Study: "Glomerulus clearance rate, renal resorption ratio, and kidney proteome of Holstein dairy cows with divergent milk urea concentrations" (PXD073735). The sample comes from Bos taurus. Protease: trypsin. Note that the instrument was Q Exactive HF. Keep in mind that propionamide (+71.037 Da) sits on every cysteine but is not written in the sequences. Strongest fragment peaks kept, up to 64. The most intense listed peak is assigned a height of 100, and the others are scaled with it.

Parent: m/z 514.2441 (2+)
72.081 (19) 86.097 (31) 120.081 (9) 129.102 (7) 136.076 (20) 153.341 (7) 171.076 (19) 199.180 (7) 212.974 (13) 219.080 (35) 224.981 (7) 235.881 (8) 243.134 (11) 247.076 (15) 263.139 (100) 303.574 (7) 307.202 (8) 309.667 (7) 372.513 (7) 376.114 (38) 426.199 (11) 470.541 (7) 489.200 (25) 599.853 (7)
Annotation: imm L/I at 86.097 | imm F at 120.081 | imm Y at 136.076 | a2 at 219.080 | EL internal at 243.134 | b2 at 247.076 | y2 at 263.139 | b3 at 376.114 | y3 at 426.199 | b4 at 489.200
Suggested sequence: DMELIYPF
Certainty: 0.98
Modifications: none | Formula: C49H70N8O14S | Mass error: +0.4 ppm | Bond coverage: 5 of 7 | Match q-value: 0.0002 | Source protein: Epoxide hydrolase 1 (EPHX1, A0A3Q1M9R4) | Location: 337-344 | Taxon: Bos taurus | Specificity: one end was not made by the enzyme | Stretches of unproven order: D1-M2, P7-F8